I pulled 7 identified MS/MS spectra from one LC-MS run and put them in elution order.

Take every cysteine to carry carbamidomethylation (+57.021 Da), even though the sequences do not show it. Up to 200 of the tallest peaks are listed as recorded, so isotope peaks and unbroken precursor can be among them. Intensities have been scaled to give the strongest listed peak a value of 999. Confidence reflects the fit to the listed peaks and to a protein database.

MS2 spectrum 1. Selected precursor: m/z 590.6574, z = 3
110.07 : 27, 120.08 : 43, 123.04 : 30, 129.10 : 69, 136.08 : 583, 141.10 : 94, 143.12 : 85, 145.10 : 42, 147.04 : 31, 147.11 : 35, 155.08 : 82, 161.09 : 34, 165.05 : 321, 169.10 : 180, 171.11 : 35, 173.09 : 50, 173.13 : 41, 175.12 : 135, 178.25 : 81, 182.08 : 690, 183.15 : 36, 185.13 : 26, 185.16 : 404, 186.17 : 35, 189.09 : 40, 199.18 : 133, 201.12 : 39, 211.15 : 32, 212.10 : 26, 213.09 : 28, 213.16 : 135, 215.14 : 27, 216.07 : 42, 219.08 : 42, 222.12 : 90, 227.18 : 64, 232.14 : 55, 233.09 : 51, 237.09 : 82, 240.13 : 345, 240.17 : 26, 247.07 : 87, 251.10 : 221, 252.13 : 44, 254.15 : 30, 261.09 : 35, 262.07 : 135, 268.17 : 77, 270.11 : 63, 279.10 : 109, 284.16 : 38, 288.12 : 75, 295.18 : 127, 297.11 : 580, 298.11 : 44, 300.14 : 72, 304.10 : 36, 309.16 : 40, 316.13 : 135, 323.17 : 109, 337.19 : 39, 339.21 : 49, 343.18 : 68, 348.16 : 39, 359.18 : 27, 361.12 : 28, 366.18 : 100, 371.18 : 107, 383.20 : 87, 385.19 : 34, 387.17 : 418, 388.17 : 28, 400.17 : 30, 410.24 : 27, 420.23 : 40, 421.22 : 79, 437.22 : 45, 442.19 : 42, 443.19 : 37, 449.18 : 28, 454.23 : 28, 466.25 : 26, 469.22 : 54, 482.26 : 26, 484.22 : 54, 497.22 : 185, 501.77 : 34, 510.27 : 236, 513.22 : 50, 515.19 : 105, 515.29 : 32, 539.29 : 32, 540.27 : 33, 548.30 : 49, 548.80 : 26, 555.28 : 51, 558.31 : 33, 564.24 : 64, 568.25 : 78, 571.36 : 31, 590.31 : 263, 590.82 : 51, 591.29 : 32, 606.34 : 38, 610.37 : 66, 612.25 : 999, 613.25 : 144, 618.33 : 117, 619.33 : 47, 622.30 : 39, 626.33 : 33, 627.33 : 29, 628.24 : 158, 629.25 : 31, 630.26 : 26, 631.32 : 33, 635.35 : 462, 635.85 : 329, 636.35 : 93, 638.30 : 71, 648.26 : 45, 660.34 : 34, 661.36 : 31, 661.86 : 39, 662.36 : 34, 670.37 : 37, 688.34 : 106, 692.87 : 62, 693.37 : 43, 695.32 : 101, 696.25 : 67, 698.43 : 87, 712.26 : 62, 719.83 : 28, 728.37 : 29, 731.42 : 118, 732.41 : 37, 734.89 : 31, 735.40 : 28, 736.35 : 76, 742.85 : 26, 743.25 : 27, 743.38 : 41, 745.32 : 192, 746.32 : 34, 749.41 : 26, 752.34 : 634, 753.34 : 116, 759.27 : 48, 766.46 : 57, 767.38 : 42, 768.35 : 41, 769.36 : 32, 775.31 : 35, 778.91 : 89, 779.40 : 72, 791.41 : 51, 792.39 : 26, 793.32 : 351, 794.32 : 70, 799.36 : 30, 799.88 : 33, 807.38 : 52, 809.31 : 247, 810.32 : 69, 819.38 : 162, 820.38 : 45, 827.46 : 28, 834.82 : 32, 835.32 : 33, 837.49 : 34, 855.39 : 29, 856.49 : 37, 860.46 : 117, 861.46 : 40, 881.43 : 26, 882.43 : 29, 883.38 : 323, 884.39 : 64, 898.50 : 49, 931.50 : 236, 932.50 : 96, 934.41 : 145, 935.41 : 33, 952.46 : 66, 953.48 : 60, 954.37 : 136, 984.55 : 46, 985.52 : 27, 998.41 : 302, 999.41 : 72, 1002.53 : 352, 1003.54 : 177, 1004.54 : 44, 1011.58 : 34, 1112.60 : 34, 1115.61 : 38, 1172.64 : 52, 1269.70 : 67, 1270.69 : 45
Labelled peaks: 175.12: y1, 185.16: a2, 186.17: a2 iso1, 213.16: b2, 466.25: y8++, 482.26: b5-H2O, 501.77: y9++, 558.31: y10++, 618.33: y5, 635.35: y12++, 635.85: y12++ iso1, 636.35: y12++ iso2, 692.87: y13++, 693.37: y13++ iso1, 731.42: y6, 778.91: y15++, 779.40: y15++ iso1, 860.46: y7, 861.46: y7 iso1, 931.50: y8, 932.50: y8 iso1, 1002.53: y9, 1003.54: y9 iso1, 1004.54: y9 iso2, 1115.61: y10, 1172.64: y11, 1269.70: y12, 1270.69: y12 iso1
Putative peptide: LVTADPGIAAEISNNKR selected as M+1 - confident, 99%
Monoisotopic mass: 1767.9479 Da; Intensity explained: 19%; Bonds covered: 11 of 16; Residues the ladder does not order: L1-V2, T3-A4, S13-K16

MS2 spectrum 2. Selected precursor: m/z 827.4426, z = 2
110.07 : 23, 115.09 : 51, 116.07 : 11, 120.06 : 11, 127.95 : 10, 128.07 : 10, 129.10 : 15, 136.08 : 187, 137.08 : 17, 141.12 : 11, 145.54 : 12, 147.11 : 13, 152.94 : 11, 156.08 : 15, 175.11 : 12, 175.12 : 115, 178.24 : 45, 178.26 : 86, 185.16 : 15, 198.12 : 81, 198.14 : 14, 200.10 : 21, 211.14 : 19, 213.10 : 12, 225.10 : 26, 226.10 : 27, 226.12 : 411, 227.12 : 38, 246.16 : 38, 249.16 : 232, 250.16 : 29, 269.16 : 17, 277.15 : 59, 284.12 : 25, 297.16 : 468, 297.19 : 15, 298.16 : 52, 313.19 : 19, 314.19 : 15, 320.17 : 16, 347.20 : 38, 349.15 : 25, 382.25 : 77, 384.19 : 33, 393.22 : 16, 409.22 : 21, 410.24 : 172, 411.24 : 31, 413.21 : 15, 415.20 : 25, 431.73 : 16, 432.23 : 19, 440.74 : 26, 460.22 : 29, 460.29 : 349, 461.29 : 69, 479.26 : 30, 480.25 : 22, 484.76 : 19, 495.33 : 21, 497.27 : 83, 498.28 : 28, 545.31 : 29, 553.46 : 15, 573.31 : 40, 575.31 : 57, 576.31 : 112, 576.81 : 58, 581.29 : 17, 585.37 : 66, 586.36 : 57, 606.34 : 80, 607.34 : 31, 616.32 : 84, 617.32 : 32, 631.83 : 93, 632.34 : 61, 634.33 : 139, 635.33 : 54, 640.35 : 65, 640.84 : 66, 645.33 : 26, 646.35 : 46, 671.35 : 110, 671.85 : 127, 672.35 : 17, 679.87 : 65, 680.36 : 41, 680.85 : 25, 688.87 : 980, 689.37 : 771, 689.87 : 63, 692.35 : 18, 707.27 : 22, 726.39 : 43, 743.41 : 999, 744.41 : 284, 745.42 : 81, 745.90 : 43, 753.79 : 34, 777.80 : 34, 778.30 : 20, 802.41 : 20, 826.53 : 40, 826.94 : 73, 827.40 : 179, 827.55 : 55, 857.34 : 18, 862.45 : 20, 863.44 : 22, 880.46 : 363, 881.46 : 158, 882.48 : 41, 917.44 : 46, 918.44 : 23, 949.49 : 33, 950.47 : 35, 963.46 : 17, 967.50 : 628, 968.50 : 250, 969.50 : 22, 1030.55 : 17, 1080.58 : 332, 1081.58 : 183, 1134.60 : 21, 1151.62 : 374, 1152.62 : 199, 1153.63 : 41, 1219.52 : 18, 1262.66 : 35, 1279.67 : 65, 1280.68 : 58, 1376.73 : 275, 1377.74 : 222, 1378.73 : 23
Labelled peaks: 110.07: imm(H), 136.08: imm(Y), 137.08: imm(Y) iso1, 175.12: y1, 198.12: internal-PQ-CO, 200.10: internal-QA, 211.14: internal-LP, 225.10: internal-SH, 226.12: internal-PQ, 227.12: internal-PQ iso1, 246.16: y2, 249.16: a2, 250.16: a2 iso1, 277.15: b2, 284.12: internal-PAD, 297.16: internal-PQA, 298.16: internal-PQA iso1, 313.19: internal-QAL, 347.20: y3, 409.22: internal-ALSH, 410.24: internal-LPQA, 411.24: internal-LPQA iso1, 431.73: y8-H2O++, 440.74: y8++, 460.29: y4, 461.29: y4 iso1, 497.27: internal-PQALS, 498.28: internal-PQALS iso1, 545.31: a5, 573.31: b5, 575.31: y5, 576.31: y11++, 576.81: y11++ iso1, 631.83: y12-NH3++, 634.33: internal-PQALSH, 635.33: internal-PQALSH iso1, 645.33: b12-NH3++, 646.35: y6, 679.87: y13-H2O++, 680.36: y13-NH3++, 688.87: y13++, 689.37: y13++ iso1, 689.87: y13++ iso2, 726.39: y7-NH3, 743.41: y7, 744.41: y7 iso1, 826.94: p++, 862.45: y8-H2O, 863.44: y8-NH3, 880.46: y8, 881.46: y8 iso1, 949.49: y9-H2O, 950.47: y9-NH3, 967.50: y9, 968.50: y9 iso1, 969.50: y9 iso2, 1080.58: y10, 1081.58: y10 iso1, 1134.60: y11-NH3, 1151.62: y11, 1152.62: y11 iso1, 1153.63: y11 iso2, 1262.66: y12-NH3, 1279.67: y12, 1280.68: y12 iso1, 1376.73: y13, 1377.74: y13 iso1, 1378.73: y13 iso2
Putative peptide: YLPQALSHPADLTAR selected as M+1 - confident, 99%
Monoisotopic mass: 1651.8682 Da; Intensity explained: 81%; Bonds covered: 13 of 14; Residues the ladder does not order: Y1-L2

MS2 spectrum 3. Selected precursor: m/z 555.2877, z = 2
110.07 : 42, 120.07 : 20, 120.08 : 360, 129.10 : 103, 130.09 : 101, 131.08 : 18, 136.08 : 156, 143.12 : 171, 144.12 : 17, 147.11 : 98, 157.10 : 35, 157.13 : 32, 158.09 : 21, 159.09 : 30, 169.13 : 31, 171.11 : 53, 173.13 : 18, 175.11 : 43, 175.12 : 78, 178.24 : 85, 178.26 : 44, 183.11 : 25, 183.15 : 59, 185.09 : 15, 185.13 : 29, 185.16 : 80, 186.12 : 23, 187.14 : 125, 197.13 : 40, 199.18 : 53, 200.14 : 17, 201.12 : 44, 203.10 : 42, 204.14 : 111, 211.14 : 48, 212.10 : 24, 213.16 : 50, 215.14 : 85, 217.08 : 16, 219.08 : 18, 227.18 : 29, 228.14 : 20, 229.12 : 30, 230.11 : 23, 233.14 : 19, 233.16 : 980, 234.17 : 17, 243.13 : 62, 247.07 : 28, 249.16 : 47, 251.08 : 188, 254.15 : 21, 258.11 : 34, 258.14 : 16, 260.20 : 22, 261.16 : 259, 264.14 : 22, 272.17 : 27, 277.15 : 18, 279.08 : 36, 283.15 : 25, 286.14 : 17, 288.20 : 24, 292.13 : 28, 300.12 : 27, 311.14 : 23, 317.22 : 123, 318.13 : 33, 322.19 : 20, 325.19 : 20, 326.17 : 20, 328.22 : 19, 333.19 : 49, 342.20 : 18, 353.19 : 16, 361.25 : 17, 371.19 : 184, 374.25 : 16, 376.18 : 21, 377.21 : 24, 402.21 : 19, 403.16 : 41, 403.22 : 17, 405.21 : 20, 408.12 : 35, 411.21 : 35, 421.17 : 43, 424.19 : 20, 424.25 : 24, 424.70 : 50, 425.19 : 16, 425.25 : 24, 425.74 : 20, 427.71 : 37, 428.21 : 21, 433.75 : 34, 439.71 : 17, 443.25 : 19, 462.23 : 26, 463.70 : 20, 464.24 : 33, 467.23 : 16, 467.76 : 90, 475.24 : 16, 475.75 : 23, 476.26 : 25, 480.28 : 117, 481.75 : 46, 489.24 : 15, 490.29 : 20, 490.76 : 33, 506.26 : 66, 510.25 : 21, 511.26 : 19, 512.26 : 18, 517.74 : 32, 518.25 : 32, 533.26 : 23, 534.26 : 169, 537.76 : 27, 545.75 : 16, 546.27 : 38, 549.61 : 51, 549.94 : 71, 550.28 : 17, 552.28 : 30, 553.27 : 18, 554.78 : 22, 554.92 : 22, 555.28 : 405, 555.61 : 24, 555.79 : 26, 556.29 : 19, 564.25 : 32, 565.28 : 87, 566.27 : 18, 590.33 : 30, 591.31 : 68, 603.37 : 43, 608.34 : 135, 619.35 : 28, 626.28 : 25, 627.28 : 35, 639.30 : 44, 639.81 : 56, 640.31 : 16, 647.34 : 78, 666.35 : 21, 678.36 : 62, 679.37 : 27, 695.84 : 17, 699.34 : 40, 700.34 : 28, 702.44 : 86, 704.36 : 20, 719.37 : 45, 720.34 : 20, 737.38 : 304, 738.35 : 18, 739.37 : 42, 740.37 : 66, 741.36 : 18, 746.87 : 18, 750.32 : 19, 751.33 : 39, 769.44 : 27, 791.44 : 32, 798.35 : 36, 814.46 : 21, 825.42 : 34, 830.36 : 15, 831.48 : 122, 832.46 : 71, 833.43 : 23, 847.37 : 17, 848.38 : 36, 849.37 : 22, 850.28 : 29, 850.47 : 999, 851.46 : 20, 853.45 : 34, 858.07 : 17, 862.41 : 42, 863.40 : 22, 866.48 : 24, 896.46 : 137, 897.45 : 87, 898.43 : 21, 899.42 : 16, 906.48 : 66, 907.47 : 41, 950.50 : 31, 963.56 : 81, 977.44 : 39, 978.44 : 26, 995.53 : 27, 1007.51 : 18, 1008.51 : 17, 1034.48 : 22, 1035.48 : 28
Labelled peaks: 129.10: y1-H2O, 130.09: y1-NH3, 147.11: y1, 159.09: imm(W), 175.11: a2, 185.09: b2-H2O, 203.10: b2, 283.15: y4++, 300.12: b3-H2O, 318.13: b3, 333.19: y2, 464.24: y3, 546.27: p-NH3++, 565.28: y4, 678.36: y5, 679.37: y5 iso1, 791.44: y6, 906.48: y7, 1007.51: y8, 1008.51: y8 iso1
Putative peptide: TTDLITMWK selected as M+1 - fairly confident, 90%
Monoisotopic mass: 1107.5634 Da; Intensity explained: 9%; Bonds covered: 8 of 8; Residues the ladder does not order: none

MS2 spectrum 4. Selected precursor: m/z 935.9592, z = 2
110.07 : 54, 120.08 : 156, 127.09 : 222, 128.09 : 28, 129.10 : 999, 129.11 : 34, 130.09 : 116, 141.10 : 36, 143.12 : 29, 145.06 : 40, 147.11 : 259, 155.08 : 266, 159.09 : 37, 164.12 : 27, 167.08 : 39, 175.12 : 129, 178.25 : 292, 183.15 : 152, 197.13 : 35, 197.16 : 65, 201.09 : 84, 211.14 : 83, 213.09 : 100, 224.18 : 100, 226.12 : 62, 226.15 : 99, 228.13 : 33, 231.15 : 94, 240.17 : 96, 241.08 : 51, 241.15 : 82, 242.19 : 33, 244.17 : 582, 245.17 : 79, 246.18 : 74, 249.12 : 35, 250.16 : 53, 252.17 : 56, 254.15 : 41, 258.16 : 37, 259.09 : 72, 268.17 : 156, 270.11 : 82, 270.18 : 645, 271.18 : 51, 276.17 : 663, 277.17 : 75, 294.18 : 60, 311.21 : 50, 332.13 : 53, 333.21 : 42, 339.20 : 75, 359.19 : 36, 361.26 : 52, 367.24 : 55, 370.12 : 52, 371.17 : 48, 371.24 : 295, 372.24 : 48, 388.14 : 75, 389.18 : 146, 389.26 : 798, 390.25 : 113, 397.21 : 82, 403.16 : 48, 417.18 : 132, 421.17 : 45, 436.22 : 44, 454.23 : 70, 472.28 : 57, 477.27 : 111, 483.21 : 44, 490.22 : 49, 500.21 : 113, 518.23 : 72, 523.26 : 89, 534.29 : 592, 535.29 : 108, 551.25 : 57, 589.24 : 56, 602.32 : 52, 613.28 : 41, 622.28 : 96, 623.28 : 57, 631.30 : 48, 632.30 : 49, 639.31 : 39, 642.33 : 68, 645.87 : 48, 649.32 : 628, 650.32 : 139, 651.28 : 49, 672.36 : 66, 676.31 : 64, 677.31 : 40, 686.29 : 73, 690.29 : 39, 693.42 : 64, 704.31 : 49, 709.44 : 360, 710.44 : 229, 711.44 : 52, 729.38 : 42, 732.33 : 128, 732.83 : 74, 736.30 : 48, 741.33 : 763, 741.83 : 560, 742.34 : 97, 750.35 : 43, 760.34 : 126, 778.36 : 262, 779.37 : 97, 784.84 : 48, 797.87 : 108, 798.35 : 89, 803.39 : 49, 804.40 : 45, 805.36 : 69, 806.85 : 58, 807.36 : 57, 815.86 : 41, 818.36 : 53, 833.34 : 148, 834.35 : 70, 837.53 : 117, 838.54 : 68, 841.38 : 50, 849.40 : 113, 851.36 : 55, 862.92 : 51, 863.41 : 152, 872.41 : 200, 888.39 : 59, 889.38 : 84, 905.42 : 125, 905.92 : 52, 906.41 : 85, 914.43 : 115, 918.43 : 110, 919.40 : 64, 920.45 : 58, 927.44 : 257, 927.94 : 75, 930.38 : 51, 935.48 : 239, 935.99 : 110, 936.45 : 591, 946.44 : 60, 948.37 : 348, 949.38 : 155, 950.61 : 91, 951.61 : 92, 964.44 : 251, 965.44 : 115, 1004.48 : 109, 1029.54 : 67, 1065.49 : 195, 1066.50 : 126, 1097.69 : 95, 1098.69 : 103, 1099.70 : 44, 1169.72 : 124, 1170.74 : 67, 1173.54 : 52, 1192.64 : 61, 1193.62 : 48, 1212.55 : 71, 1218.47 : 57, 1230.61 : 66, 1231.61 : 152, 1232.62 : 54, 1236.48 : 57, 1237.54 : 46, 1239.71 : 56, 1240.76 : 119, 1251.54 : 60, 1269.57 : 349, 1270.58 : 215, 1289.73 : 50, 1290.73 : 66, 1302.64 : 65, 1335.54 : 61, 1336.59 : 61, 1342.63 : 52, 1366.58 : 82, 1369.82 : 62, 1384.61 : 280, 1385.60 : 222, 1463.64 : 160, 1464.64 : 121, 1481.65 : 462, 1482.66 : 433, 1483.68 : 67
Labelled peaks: 120.08: imm(F), 129.10: y1-H2O, 130.09: y1-NH3, 145.06: internal-GS, 147.11: y1, 159.09: imm(W), 183.15: internal-LP-CO, 211.14: internal-LP, 213.09: internal-PN(deam), 242.19: internal-KL, 246.18: y2, 258.16: b2-H2O, 270.11: internal-PN(deam)G, 276.17: b2, 277.17: b2 iso1, 333.21: y3, 361.26: a3, 371.24: b3-H2O, 389.26: b3, 417.18: internal-TWE, 421.17: internal-N(deam)GFT, 477.27: y5, 518.23: internal-PN(deam)GFT, 534.29: y6, 535.29: y6 iso1, 631.30: y7-H2O, 632.30: y7-H2O iso1, 649.32: y7, 650.32: y7 iso1, 704.31: internal-PN(deam)GFTW, 732.33: b13-NH3++, 732.83: b13-NH3++ iso1, 741.33: y14++, 741.83: y14++ iso1, 742.34: y14++ iso2, 778.36: y8, 797.87: y15++, 946.44: y9-H2O, 964.44: y9, 965.44: y9 iso1, 1065.49: y10, 1066.50: y10 iso1, 1212.55: y11, 1269.57: y12, 1270.58: y12 iso1, 1366.58: y13-H2O, 1384.61: y13, 1385.60: y13 iso1, 1463.64: b13-NH3, 1464.64: b13-NH3 iso1, 1481.65: y14, 1482.66: y14 iso1
Putative peptide: FKLPN(deam)GFTWEDGSGSVK selected as M+1 - fairly confident, 90%
Monoisotopic mass: 1868.8945 Da; Intensity explained: 46%; Bonds covered: 14 of 16; Residues the ladder does not order: F1-K2, S13-G14

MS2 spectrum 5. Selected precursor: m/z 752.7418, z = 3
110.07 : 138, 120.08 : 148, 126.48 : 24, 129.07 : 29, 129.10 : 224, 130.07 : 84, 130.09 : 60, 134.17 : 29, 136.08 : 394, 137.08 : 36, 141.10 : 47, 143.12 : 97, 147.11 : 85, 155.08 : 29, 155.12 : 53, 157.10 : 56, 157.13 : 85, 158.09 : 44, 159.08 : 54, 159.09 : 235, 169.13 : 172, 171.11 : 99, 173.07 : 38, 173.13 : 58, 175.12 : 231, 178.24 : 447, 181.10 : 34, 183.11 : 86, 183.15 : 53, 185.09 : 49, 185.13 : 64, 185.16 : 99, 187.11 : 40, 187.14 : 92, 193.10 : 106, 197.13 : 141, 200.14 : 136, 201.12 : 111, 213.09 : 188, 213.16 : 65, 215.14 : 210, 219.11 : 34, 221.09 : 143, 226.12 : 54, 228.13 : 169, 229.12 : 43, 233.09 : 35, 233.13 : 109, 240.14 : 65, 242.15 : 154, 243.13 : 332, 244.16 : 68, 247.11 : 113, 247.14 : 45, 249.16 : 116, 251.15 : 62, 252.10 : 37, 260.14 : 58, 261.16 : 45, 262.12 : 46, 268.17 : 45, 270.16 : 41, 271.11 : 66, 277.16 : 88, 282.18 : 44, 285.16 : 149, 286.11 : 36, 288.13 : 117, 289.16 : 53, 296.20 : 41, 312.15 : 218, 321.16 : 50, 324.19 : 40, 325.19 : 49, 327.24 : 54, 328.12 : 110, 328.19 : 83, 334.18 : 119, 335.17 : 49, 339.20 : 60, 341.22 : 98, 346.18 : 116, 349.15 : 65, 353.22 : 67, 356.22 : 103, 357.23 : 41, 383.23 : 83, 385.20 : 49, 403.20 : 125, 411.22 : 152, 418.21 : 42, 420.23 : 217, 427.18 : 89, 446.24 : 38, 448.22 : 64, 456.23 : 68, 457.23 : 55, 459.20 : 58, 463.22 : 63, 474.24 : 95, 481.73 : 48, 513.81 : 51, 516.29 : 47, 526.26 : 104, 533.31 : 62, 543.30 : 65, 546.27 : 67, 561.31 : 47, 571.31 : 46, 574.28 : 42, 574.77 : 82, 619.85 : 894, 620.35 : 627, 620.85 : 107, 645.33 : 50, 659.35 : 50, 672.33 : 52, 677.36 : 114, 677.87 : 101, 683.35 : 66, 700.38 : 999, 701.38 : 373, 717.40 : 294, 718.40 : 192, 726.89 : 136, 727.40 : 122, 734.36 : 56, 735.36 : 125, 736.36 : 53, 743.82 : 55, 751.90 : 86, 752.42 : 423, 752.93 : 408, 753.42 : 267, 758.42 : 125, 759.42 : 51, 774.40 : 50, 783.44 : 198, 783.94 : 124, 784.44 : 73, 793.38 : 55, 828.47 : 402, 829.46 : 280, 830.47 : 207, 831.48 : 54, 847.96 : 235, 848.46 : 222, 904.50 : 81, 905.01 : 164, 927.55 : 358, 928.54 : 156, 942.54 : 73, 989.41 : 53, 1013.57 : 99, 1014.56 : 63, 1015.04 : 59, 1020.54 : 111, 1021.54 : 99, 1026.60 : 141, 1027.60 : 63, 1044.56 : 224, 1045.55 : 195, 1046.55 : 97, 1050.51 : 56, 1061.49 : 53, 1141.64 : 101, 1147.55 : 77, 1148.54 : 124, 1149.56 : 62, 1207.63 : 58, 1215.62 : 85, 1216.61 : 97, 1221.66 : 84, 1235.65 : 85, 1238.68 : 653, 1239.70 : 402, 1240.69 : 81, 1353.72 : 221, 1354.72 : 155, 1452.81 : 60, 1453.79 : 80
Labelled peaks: 129.07: b2, 136.08: imm(Y), 137.08: imm(Y) iso1, 158.09: y1-NH3, 175.12: y1, 200.14: a3, 228.13: b3, 285.16: b4, 289.16: y2, 312.15: internal-VDP, 327.24: internal-VVK, 328.12: internal-DPD, 328.19: internal-LVD, 334.18: internal-GYL, 356.22: internal-LEL, 357.23: internal-LEL iso1, 411.22: internal-PDVV, 420.23: a5, 427.18: internal-VDPD, 448.22: b5, 457.23: internal-ELVD, 463.22: internal-GYLE, 513.81: y9++, 516.29: y4, 533.31: a6, 543.30: b6-H2O, 561.31: b6, 571.31: y10++, 619.85: y11++, 620.35: y11++ iso1, 620.85: y11++ iso2, 672.33: b7-H2O, 677.36: y12++, 677.87: y12++ iso1, 683.35: y6-NH3, 700.38: y6, 701.38: y6 iso1, 726.89: y13++, 727.40: y13++ iso1, 783.44: y14++, 783.94: y14++ iso1, 784.44: y14++ iso2, 828.47: y7, 847.96: y15++, 848.46: y15++ iso1, 904.50: y16++, 927.55: y8, 1014.56: y18++, 1026.60: y9, 1027.60: y9 iso1, 1141.64: y10, 1221.66: y11-NH3, 1238.68: y11, 1239.70: y11 iso1, 1240.69: y11 iso2, 1353.72: y12, 1354.72: y12 iso1, 1452.81: y13
Putative peptide: AGVGYLELVDPDVVKPSNLNR selected as M+1 - confident, 99%
Monoisotopic mass: 2254.1957 Da; Intensity explained: 46%; Bonds covered: 17 of 20; Residues the ladder does not order: A1-G2, P16-S17, N18-L19

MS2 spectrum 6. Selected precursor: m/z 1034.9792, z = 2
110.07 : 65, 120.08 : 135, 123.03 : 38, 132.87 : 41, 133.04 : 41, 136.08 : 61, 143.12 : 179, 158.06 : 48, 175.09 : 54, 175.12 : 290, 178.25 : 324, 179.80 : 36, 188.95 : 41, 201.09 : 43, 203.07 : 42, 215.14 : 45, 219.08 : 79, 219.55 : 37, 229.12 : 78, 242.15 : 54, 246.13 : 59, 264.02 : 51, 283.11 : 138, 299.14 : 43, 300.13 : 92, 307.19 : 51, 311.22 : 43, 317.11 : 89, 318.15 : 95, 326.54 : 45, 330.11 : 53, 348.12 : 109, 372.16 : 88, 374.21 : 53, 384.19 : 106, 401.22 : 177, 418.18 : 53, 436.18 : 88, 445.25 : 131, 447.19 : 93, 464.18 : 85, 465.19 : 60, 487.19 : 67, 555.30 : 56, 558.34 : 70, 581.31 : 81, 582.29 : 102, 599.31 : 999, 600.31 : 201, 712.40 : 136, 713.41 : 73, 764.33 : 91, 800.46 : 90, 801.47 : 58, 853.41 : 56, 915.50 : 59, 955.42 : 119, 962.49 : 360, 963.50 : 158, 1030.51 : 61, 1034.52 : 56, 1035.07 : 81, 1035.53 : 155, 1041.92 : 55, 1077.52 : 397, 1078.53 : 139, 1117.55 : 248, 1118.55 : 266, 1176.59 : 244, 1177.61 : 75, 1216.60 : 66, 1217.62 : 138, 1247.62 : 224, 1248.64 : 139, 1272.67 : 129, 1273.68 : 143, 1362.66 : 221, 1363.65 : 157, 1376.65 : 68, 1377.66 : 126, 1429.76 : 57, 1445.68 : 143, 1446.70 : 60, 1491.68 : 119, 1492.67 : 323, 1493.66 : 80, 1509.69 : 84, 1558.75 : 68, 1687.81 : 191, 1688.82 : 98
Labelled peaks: 120.08: imm(F), 133.04: imm(C(cam)), 175.12: y1, 203.07: b2, 317.11: b4, 374.21: y3, 436.18: a5, 445.25: y4, 464.18: b5, 558.34: y5, 800.46: y7, 801.47: y7 iso1, 915.50: y8, 1030.51: y9, 1117.55: y10, 1118.55: y10 iso1, 1216.60: y11, 1376.65: y12, 1491.68: y13, 1492.67: y13 iso1
Putative peptide: DSGGFIDCVSDDEILAAQR selected as M+1 - fairly confident, 90%
Monoisotopic mass: 2066.9215 Da; Intensity explained: 22%; Bonds covered: 14 of 18; Residues the ladder does not order: D1-S2, E13-I14, A17-Q18

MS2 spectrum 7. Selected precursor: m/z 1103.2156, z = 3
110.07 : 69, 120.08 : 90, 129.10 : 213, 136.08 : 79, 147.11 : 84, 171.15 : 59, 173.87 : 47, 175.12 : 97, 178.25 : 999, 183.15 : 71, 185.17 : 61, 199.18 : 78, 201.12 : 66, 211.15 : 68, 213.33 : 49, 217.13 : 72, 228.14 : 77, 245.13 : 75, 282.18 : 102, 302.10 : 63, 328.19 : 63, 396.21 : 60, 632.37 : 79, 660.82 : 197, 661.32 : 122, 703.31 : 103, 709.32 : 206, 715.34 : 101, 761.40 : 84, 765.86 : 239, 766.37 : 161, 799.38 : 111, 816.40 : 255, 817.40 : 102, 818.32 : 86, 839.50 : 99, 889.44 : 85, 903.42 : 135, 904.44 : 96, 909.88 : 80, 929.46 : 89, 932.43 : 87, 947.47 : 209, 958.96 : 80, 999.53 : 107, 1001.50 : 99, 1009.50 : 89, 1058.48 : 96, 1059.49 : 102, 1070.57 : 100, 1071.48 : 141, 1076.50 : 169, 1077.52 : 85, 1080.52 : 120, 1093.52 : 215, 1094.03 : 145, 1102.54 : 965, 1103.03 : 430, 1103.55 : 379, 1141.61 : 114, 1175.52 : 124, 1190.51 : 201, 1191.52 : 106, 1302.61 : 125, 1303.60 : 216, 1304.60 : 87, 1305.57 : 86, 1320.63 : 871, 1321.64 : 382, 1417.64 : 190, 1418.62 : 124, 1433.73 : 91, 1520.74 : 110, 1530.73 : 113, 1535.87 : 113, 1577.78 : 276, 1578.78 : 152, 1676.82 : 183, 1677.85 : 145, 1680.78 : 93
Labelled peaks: 120.08: imm(F), 129.10: y1-H2O, 147.11: y1, 183.15: internal-LP-CO, 201.12: internal-LS, 211.15: internal-LP, 217.13: internal-PF-CO, 228.14: internal-LN, 245.13: internal-PF, 632.37: y5, 660.82: y11++, 661.32: y11++ iso1, 703.31: b6, 709.32: b13++, 761.40: y6, 765.86: b14++, 766.37: b14++ iso1, 799.38: b7-NH3, 816.40: b7, 817.40: b7 iso1, 903.42: b8, 929.46: y8-H2O, 947.47: y8, 1058.48: y9-H2O, 1059.49: y9-NH3, 1076.50: y9, 1102.54: p+++, 1190.51: b11, 1191.52: b11 iso1, 1302.61: y11-H2O, 1303.60: b12, 1304.60: b12 iso1, 1320.63: y11, 1321.64: y11 iso1, 1417.64: b13, 1433.73: y12, 1520.74: y13, 1530.73: b14, 1577.78: y14, 1578.78: y14 iso1, 1676.82: y15
Putative peptide: KNMEEALSGDDLNLVVGSLPFEGEEELKDK selected as M+2 - confident, 99%
Monoisotopic mass: 3304.6021 Da; Intensity explained: 58%; Bonds covered: 17 of 29; Residues the ladder does not order: K1-A6, G9-D11, P20-F21, G23-E24, E26-D29

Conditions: The sample under study is from Moorella thermoacetica ATCC 39073. Sample conditions: strain: ATCC 39073. For digestion, trypsin was used. Instrument = Orbitrap Fusion Lumos; fragmentation = HCD.